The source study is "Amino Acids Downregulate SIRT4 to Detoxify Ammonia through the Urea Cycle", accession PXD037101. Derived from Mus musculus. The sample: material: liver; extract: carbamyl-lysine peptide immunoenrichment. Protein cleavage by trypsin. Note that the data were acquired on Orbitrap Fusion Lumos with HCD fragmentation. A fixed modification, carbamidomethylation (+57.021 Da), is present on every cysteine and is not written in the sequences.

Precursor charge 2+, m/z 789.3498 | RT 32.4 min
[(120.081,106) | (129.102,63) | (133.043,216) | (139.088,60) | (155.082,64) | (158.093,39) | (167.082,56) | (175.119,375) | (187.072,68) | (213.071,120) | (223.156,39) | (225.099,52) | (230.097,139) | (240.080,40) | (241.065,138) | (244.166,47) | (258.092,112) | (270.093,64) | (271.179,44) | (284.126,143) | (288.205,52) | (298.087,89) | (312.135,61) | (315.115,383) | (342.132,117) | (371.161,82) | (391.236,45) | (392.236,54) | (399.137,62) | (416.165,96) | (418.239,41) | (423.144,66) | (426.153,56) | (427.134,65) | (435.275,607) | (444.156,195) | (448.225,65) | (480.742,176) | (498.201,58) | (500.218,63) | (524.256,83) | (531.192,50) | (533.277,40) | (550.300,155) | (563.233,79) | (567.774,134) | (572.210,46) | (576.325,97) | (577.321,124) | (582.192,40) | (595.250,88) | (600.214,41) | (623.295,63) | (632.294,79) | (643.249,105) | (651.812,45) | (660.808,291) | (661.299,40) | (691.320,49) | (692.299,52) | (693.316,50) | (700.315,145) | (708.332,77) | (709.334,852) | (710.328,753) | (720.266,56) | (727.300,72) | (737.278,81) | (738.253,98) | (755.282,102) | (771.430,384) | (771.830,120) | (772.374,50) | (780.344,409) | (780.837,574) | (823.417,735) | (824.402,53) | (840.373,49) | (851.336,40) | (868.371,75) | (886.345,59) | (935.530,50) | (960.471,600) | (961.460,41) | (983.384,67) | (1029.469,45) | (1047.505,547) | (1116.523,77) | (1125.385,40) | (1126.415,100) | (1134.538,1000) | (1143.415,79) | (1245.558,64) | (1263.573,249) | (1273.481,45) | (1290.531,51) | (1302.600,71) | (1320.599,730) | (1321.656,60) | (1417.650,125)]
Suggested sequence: CPGESSHICDFIR
Conf.: 0.90
Molecular formula: C65H100N20O22S2 | Monoisotopic mass: 1576.6762 Da | Backbone bonds with an ion: 12 of 12 | Source protein: Palmitoyl-protein thioesterase 1 (Ppt1, O88531) | Residues: 152-164 | Precursor neutral mass: 1576.685 Da
What each peak is: 120.081: Imm-F, 133.043: a1, 155.082: int PG, 158.093: y1-17, 175.119: y1, 187.072: int GE, 225.099: int SH, 230.097: a2, 240.080: b2-18, 258.092: b2, 271.179: y2-17, 284.126: int PGE, 288.205: y2, 315.115: b3, 416.165: a4, 418.239: y3-17, 435.275: y3, 444.156: b4, 480.742: y7^2, 524.256: y8^2, 531.192: b5, 533.277: y4-17, 550.300: y4, 567.774: y9^2, 572.210: b10^2, 595.250: int PGESSH, 600.214: b6-18, 623.295: y10-18^2, 632.294: y10^2, 660.808: y11^2, 693.316: y5-17, 700.315: y12-18^2, 709.334: y12^2, 710.328: y5, 737.278: b7-18, 755.282: b7, 780.344: precursor-18^2, 780.837: precursor-17^2, 823.417: y6, 840.373: a8, 868.371: b8, 960.471: y7, 1047.505: y8, 1116.523: y9-18, 1134.538: y9, 1143.415: b10, 1245.558: y10-18, 1263.573: y10, 1302.600: y11-18, 1320.599: y11, 1417.650: y12